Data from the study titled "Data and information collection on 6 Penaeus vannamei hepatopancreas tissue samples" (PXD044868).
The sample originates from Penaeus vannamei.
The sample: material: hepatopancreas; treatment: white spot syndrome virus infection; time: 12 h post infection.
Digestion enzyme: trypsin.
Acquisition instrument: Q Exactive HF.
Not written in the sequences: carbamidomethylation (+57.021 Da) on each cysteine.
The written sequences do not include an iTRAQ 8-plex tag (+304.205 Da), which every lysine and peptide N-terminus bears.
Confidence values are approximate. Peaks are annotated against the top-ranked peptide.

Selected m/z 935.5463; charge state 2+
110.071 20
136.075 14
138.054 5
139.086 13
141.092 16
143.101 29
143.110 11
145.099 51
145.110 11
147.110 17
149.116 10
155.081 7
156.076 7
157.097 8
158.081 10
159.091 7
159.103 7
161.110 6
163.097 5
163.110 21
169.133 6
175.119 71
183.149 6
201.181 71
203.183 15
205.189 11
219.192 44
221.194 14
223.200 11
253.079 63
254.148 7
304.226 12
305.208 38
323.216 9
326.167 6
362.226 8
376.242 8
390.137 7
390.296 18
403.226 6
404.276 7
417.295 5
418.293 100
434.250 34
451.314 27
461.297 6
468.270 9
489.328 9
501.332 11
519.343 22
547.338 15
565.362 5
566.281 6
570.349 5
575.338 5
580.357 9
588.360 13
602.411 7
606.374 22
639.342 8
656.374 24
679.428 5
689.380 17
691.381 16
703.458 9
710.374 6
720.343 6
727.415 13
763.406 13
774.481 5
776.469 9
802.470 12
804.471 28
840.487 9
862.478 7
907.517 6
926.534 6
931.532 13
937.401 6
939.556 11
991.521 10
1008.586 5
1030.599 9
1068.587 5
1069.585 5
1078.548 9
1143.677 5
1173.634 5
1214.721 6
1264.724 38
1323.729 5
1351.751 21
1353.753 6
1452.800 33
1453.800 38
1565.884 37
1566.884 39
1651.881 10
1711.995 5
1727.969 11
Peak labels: b1 (434.250); y1 (451.314); a2 (519.343); b2 (547.338); y2 (580.357); a3 (606.374); y3 (679.428); b4 (763.406); b5 (862.478); p-H2O(2+) (926.534); b6 (991.521); y6 (1008.586); b7 (1078.548); b8-H2O (1173.634); y9 (1323.729)
Sequences that fit:
1. EISEVESLVEK - probable, 90%
Mods: only the fixed ones
Monoisotopic mass: 1869.0556 Da
Precursor error: +12.0 ppm
Cleavages seen: 9 of 10
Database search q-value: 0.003
From protein: Succinate--CoA ligase [GDP-forming] subunit beta, mitochondrial (C7M84_020658, A0A423U904)
Location: 101-111
Protein's organism: Penaeus vannamei
Precursor neutral mass: 1869.078 Da
Order not fixed by the main ion series: S3-E4